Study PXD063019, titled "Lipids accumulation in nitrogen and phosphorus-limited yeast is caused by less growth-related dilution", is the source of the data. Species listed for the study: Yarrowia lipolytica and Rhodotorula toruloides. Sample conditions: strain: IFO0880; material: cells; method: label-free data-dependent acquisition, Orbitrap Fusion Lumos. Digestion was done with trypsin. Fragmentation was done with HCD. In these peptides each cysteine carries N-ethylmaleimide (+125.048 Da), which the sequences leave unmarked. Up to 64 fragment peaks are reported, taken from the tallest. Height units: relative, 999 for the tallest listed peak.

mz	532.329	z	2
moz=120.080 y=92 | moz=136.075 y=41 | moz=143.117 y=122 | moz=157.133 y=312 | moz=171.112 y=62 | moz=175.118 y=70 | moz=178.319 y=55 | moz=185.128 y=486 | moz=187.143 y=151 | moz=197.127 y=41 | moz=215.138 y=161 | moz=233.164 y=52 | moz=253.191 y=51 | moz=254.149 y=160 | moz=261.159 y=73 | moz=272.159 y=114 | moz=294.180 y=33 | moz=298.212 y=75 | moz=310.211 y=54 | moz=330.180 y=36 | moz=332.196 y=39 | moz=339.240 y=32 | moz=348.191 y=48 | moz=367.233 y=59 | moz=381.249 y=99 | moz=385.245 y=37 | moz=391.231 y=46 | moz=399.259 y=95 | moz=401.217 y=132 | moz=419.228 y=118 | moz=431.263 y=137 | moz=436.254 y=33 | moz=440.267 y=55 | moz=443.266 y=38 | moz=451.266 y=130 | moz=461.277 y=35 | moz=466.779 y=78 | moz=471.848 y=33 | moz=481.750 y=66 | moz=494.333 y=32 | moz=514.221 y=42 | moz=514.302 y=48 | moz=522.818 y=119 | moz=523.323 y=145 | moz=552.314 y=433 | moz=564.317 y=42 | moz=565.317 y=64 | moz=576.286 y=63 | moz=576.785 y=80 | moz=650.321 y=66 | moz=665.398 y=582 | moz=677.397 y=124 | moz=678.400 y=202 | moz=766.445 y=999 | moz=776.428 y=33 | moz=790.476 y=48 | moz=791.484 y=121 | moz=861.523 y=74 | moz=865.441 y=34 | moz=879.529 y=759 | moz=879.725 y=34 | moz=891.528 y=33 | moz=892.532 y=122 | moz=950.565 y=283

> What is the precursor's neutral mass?
1062.643 Da, i.e. (m/z − 1.00728) × 2.

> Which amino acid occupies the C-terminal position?
Arginine, i.e. R.

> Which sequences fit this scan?
LALTLTYLR - very high

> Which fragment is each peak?
136.075  Imm-Y
157.133  a2
175.118  y1
185.128  b2
187.143  internal LT-CO
197.127  internal LT-H2O
215.138  internal LT
298.212  b3
381.249  b4-H2O
399.259  b4
431.263  y7-H2O++
440.267  y7++
451.266  y3
466.779  y8-H2O++
494.333  b5-H2O
523.323  parent-H2O++
552.314  y4
665.398  y5
766.445  y6
861.523  y7-H2O
879.529  y7
950.565  y8
Likely co-fragmented peptide: GLTLIQAAFK, 2+, precursor 531.32. Ions: b2 171.112, b3 272.159, y2 294.180, b4 385.245, y4 436.254, y5 564.317, y6 677.397, y7 790.476, y8 891.528